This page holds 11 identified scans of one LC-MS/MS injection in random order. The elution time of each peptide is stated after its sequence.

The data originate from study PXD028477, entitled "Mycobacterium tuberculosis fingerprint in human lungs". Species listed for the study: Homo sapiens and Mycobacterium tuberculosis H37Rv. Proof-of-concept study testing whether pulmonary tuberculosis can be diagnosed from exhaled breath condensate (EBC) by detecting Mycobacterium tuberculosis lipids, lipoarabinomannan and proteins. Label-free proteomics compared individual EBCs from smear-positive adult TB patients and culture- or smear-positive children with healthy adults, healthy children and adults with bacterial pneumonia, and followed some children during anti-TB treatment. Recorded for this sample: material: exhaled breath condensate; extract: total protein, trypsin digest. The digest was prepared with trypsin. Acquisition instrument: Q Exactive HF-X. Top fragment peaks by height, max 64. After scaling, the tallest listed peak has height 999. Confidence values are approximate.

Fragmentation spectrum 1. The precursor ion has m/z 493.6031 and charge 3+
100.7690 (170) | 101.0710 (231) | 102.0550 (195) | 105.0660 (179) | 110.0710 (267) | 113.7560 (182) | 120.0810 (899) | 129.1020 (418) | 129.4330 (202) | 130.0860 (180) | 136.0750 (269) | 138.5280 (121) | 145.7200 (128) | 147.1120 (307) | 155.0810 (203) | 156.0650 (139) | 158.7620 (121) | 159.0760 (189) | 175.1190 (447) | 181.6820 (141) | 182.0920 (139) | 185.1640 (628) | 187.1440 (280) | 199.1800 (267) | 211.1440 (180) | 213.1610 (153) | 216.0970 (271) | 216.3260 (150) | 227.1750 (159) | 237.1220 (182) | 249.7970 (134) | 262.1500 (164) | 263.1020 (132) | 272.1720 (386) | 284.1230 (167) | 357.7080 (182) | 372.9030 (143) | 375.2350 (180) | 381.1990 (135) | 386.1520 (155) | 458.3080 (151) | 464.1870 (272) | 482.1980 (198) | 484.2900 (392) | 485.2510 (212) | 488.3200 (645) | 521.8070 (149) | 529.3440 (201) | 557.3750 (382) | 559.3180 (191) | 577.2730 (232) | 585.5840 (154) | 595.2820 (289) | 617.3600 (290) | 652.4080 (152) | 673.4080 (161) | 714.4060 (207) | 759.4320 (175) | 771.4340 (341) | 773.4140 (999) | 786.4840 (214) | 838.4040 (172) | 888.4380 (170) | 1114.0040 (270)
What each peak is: 175.1190 y1 +R, 262.1500 y2 +S, 375.2350 y3 +I, 488.3200 y4 +L, 617.3600 y5 +E, 714.4060 y6 +P, 357.7080 y6²⁺, 771.4340 y7 +G, 482.1980 b4, 595.2820 b5 +L, 464.1870 b4-H2O, 577.2730 b5-H2O, 102.0550 a1, 284.1230 internal-GPE, 101.0710 imm Q, 110.0710 imm H
Suggested sequence: ESHQLLGPELISR
Estimated probability: 99%
Recorded at 39.2 min

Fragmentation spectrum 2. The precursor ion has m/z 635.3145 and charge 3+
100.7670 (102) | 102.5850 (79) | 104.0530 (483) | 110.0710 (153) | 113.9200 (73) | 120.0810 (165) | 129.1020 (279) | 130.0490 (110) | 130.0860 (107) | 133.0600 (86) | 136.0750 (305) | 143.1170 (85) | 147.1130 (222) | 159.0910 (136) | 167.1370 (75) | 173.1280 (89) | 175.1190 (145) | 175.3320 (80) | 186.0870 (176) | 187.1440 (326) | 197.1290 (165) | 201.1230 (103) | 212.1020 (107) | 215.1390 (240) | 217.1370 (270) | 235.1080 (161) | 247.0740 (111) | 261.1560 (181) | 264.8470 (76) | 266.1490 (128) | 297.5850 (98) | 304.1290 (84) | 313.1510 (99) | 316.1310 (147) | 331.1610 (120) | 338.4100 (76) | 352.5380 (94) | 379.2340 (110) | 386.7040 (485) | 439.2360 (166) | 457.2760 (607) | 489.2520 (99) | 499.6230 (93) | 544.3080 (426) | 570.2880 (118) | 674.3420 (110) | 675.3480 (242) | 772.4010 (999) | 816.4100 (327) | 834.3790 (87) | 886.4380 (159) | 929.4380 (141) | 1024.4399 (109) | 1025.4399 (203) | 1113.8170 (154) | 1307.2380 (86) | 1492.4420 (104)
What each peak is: 147.1130 y1 +K, 261.1560 y2 +N, 457.2760 y4 +PV, 544.3080 y5 +S, 675.3480 y6 +M, 772.4010 y7 +P, 386.7040 y7²⁺, 886.4380 y8 +N, 215.1390 b2 +IT, 816.4100 b9, 129.1020 y1-H2O, 130.0860 y1-NH3, 197.1290 b2-H2O, 929.4380 b10-H2O, 187.1440 a2, 186.0870 internal-AN, 212.1020 internal-NP, 247.0740 internal-DM, 316.1310 internal-PMS, 331.1610 internal-TGTA, 104.0530 imm M
Suggested sequence: ITGTATGVDMANPMSPVNK
Estimated probability: 99%
Recorded at 41.8 min

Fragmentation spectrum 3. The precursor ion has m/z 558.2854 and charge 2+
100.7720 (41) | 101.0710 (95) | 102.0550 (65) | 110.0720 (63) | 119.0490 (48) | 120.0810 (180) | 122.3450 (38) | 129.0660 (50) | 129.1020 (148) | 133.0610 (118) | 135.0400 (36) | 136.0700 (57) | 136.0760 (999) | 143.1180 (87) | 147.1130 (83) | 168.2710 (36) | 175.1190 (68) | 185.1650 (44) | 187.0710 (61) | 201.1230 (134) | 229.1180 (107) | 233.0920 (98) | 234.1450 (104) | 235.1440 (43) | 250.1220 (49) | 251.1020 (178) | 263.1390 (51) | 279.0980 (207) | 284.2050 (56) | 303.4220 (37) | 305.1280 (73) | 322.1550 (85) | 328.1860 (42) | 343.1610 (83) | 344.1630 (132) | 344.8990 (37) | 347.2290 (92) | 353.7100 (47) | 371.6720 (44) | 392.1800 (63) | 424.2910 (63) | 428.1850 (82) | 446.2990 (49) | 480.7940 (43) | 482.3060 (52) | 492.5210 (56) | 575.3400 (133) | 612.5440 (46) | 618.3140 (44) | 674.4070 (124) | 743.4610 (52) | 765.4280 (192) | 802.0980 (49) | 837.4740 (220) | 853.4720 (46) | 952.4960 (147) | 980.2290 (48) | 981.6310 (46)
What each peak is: 147.1130 y1 +K, 234.1450 y2 +S, 347.2290 y3 +L, 446.2990 y4 +V, 575.3400 y5 +E, 674.4070 y6 +V, 837.4740 y7 +Y, 952.4960 y8 +D, 279.0980 b2 +YD, 129.1020 y1-H2O, 251.1020 a2, 201.1230 internal-LS, 229.1180 internal-VE, 235.1440 internal-YV-CO, 263.1390 internal-YV, 328.1860 internal-VEV, 392.1800 internal-YVE, 102.0550 imm E, 136.0760 imm Y
Suggested sequence: YDYVEVLSK
Estimated probability: 99%
Recorded at 42.9 min

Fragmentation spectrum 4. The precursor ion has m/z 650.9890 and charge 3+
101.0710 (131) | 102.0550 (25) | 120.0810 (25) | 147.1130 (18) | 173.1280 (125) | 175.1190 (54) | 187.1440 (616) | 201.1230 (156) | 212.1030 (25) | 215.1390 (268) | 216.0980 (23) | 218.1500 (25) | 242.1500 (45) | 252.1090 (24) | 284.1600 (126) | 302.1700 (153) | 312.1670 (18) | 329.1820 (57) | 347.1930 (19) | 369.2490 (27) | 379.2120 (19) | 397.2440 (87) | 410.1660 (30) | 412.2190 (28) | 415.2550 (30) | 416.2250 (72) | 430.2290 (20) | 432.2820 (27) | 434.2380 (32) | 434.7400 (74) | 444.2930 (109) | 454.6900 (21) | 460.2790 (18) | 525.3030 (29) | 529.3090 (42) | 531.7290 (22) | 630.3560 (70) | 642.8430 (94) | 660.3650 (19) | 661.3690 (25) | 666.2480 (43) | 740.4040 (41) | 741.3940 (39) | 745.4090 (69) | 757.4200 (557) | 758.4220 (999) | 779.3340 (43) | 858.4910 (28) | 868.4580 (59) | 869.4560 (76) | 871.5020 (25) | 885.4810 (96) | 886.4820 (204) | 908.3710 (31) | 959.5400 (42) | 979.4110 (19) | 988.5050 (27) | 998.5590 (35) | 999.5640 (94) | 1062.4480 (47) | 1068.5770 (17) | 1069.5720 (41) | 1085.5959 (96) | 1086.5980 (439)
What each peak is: 175.1190 y1 +R, 416.2250 y4 +SPG, 529.3090 y5 +I, 630.3560 y6 +T, 758.4220 y7 +Q, 871.5020 y8 +I, 252.1090 b2 +NH, 666.2480 b6, 779.3340 b7 +I, 908.3710 b8 +E, 454.6900 b8²⁺, 979.4110 b9 +A, 312.1670 y3-NH3, 740.4040 y7-H2O, 741.3940 y7-NH3, 1062.4480 b10-H2O, 531.7290 b10-H2O²⁺, 430.2290 internal-QTIS, 101.0710 imm Q, 102.0550 imm E
Suggested sequence: NHSPDDIEATIQTISPGR
Estimated probability: 99%
Probably mixed in: TISLQPTDGLVR [z=2] - 215.1390 b2, 302.1700 b3, 415.2550 b4, 444.2930 y4, 660.3650 y6, 757.4200 y7, 885.4810 y8, 998.5590 y9, 1085.5959 y10
Recorded at 44.1 min

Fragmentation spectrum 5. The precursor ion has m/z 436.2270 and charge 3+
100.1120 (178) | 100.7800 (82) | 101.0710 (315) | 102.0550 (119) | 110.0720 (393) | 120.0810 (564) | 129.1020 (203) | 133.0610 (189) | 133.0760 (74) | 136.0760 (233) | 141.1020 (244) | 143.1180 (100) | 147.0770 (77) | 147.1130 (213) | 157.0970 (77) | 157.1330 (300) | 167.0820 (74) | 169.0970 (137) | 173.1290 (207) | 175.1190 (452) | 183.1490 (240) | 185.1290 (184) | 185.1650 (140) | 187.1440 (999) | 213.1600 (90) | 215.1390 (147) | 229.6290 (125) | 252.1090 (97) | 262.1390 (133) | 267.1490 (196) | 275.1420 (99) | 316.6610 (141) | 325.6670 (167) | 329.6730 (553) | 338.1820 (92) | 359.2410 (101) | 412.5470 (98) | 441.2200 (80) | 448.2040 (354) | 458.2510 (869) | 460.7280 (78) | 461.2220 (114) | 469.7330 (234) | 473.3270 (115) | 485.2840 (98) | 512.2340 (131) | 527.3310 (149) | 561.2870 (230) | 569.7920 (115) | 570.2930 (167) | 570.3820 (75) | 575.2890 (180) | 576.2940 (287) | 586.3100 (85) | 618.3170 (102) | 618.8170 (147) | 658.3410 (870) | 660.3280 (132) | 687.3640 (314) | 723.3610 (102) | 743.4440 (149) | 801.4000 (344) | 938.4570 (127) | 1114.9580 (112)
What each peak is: 175.1190 y1 +R, 458.2510 y3 +PW, 229.6290 y3²⁺, 586.3100 y4 +Q, 687.3640 y5 +T, 801.4000 y6 +N, 938.4570 y7 +H, 469.7330 y7²⁺, 569.7920 y9²⁺ +SI, 618.3170 y10²⁺ +P, 412.5470 y10³⁺, 169.0970 b2 +AP, 441.2200 y3-NH3, 460.7280 y7-H2O²⁺, 461.2220 y7-NH3²⁺, 141.1020 a2, 338.1820 internal-SIH, 101.0710 imm Q, 110.0720 imm H, 618.8170 y10²⁺+i
Suggested sequence: APSIHNTQPWR
Estimated probability: 99%
Recorded at 21.9 min

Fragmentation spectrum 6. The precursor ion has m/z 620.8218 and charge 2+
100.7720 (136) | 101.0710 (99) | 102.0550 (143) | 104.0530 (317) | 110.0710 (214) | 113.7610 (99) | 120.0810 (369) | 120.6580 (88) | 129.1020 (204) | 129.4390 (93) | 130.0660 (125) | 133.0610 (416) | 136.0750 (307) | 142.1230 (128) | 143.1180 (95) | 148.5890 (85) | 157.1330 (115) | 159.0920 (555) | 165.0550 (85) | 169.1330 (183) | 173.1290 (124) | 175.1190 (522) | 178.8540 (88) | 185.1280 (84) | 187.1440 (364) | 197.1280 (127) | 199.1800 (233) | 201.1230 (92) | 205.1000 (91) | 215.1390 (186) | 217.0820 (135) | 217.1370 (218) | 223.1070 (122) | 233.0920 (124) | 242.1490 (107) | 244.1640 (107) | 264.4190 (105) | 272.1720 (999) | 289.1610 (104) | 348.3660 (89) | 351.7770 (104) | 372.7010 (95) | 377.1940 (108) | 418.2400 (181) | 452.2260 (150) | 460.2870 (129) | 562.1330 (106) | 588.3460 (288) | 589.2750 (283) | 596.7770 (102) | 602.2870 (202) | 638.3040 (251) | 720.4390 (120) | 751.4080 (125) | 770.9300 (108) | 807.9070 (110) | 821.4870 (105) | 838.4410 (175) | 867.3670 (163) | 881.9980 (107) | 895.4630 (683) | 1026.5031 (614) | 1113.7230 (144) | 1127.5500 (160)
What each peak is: 175.1190 y1 +R, 418.2400 y4 +GVS, 588.3460 y6 +GI, 751.4080 y7 +Y, 838.4410 y8 +S, 895.4630 y9 +G, 1026.5031 y10 +M, 1127.5500 y11 +T, 215.1390 b2 +LT, 197.1280 b2-H2O, 187.1440 a2, 104.0530 imm M, 136.0750 imm Y
Suggested sequence: LTMGSYGIGVSR
Estimated probability: 99%
Recorded at 41.7 min

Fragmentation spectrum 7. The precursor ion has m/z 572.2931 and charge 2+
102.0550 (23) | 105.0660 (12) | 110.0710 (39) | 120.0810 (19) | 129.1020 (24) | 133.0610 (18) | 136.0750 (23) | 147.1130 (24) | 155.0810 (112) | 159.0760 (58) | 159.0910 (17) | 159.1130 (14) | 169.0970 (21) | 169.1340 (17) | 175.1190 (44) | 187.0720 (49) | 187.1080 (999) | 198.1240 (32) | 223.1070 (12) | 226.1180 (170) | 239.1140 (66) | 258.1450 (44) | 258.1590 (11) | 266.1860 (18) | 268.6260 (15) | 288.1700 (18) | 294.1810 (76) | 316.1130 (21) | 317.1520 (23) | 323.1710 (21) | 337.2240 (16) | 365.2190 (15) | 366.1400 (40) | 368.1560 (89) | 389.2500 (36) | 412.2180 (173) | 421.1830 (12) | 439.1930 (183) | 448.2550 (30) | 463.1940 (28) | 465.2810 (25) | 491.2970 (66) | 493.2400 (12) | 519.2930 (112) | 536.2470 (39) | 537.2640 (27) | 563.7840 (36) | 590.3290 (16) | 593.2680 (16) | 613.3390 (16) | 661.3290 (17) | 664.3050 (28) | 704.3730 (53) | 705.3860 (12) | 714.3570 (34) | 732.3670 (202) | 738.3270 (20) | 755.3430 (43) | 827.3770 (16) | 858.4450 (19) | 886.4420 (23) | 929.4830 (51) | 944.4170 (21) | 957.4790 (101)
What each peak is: 187.1080 y2 +PA, 258.1450 y3 +A, 412.2180 y5 +PG, 705.3860 y8 +PPV, 239.1140 b2 +TH, 368.1560 b3 +E, 439.1930 b4 +A, 536.2470 b5 +P, 317.1520 b6²⁺ +P, 732.3670 b7 +V, 886.4420 b9 +PG, 957.4790 b10 +A, 169.0970 y2-H2O, 421.1830 b4-H2O, 714.3570 b7-H2O, 704.3730 a7, 858.4450 a9, 929.4830 a10, 563.7840 precursor-NH3²⁺, 155.0810 internal-PG, 226.1180 internal-PGA, 294.1810 internal-PPV, 323.1710 internal-PGAP, 365.2190 internal-APPV, 448.2550 internal-PPVPG, 519.2930 internal-PPVPGA, 102.0550 imm E, 110.0710 imm H
Suggested sequence: THEAPPVPGAPA
Estimated probability: 99%
Recorded at 24.4 min

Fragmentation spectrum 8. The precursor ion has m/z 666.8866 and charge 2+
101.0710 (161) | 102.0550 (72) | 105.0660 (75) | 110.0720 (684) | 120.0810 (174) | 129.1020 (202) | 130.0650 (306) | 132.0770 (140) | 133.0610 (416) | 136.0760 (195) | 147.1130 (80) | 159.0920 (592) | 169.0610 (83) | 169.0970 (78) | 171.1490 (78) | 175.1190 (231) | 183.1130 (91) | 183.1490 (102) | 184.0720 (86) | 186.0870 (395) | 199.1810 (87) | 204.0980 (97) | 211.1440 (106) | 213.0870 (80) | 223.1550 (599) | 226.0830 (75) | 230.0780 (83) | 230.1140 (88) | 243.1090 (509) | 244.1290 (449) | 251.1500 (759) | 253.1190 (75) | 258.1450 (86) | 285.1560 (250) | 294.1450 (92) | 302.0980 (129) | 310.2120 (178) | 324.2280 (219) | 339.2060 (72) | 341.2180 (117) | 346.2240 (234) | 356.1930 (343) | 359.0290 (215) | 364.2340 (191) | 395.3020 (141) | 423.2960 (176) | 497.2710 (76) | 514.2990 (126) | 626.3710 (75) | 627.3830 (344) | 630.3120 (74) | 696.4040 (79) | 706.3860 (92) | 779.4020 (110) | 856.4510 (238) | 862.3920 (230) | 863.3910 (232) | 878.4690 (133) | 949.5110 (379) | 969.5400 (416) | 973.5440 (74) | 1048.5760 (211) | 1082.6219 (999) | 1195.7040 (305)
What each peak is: 175.1190 y1 +R, 514.2990 y4 +PIE, 627.3830 y5 +L, 856.4510 y7 +ND, 969.5400 y8 +I, 1082.6219 y9 +L, 1195.7040 y10 +L, 251.1500 b2 +HL, 364.2340 b3 +L, 706.3860 b6 +IND, 497.2710 y4-NH3, 346.2240 b3-H2O, 223.1550 a2, 324.2280 internal-LPI, 341.2180 internal-LIN, 102.0550 imm E, 110.0720 imm H
Suggested sequence: HLLINDLPIER
Estimated probability: 99%
Recorded at 47.5 min

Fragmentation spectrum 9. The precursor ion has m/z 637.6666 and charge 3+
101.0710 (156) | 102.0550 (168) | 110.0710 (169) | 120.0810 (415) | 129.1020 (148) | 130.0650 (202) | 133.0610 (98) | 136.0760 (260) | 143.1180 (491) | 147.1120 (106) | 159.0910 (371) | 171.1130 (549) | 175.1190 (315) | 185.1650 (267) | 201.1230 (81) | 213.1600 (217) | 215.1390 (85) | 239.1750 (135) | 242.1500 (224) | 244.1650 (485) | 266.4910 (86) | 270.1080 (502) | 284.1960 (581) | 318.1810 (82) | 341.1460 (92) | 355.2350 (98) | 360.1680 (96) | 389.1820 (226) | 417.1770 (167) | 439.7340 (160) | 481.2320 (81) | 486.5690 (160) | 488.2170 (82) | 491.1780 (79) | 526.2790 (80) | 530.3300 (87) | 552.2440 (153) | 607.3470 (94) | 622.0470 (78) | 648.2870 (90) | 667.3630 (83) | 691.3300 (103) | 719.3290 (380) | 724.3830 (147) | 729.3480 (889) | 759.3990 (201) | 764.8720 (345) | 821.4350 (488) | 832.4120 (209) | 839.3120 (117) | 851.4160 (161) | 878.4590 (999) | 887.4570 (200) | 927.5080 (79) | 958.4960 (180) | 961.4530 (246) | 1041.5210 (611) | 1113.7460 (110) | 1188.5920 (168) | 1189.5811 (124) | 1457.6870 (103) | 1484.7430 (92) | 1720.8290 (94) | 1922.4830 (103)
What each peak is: 175.1190 y1 +R, 667.3630 y6, 724.3830 y7 +G, 821.4350 y8 +P, 878.4590 y9 +G, 439.7340 y9²⁺, 1041.5210 y10 +Y, 1188.5920 y11 +F, 1457.6870 y14 +PGD, 729.3480 y14²⁺, 764.8720 y15²⁺ +A, 171.1130 b2 +GI, 284.1960 b3 +L, 143.1180 a2, 185.1650 internal-LV-CO, 213.1600 internal-LV, 270.1080 internal-PGD, 341.1460 internal-APGD, 417.1770 internal-PGDF, 101.0710 imm Q, 110.0710 imm H, 120.0810 imm F, 136.0760 imm Y
Suggested sequence: GILVAPGDFYGPGGAQHVR
Estimated probability: 99%
Probably mixed in: LGFAQNDIELR [z=2] - 318.1810 b3, 530.3300 y4, 759.3990 y6, 887.4570 y7, 958.4960 y8
Recorded at 46.8 min

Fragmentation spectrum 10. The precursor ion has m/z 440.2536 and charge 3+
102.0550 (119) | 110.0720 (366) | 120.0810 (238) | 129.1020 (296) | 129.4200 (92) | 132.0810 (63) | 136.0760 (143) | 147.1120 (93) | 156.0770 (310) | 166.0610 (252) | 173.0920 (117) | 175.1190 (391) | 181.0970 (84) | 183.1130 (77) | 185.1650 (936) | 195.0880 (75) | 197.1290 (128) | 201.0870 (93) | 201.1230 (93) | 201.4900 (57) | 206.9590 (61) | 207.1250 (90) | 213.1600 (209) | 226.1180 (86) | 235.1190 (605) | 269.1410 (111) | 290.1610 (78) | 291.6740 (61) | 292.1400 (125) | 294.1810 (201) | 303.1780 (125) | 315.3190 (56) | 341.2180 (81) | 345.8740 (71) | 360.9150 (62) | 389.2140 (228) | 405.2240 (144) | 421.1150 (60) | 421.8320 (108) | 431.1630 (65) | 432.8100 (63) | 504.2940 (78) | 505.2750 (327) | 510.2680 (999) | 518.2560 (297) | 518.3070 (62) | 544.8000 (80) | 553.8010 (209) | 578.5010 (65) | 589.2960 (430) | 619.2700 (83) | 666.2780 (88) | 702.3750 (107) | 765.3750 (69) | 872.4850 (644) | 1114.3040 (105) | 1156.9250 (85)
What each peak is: 175.1190 y1 +R, 389.2140 y3 +VD, 518.2560 y4 +E, 589.2960 y5 +A, 702.3750 y6 +I, 872.4850 y8 +GL, 505.2750 y9²⁺ +H, 553.8010 y10²⁺ +P, 213.1600 b2 +VI, 504.2940 b5 +PHG, 544.8000 y10-H2O²⁺, 185.1650 a2, 173.0920 internal-AE-CO, 195.0880 internal-HG, 201.0870 internal-AE, 207.1250 internal-PH-CO, 235.1190 internal-PH, 292.1400 internal-PHG, 405.2240 internal-IPHG, 518.3070 internal-PHGLI, 102.0550 imm E, 110.0720 imm H
Suggested sequence: VIPHGLIAEVDR
Estimated probability: 99%
Recorded at 37.3 min

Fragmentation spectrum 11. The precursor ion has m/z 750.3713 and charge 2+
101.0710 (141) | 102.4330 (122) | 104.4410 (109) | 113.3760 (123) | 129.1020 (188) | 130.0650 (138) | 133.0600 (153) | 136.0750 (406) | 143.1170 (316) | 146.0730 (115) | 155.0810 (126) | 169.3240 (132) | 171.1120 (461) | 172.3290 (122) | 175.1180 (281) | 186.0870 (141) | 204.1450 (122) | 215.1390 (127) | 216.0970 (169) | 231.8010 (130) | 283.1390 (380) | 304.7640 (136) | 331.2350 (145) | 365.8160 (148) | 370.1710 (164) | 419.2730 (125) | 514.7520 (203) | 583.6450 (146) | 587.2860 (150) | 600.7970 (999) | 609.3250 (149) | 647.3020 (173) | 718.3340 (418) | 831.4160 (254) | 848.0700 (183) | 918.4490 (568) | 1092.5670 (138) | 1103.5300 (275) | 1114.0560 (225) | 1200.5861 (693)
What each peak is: 175.1180 y1 +R, 647.3020 y5, 718.3340 y6 +A, 831.4160 y7 +L, 918.4490 y8 +S, 1103.5300 y10 +GQ, 1200.5861 y11 +P, 600.7970 y11²⁺, 171.1120 b2 +VA, 514.7520 y9-H2O²⁺, 143.1170 a2, 155.0810 internal-PG, 186.0870 internal-GQ, 216.0970 internal-QS, 283.1390 internal-PGQ, 370.1710 internal-PGQS, 101.0710 imm Q
Suggested sequence: VAEPGQSLADDIER
Estimated probability: 99%
Recorded at 38.3 min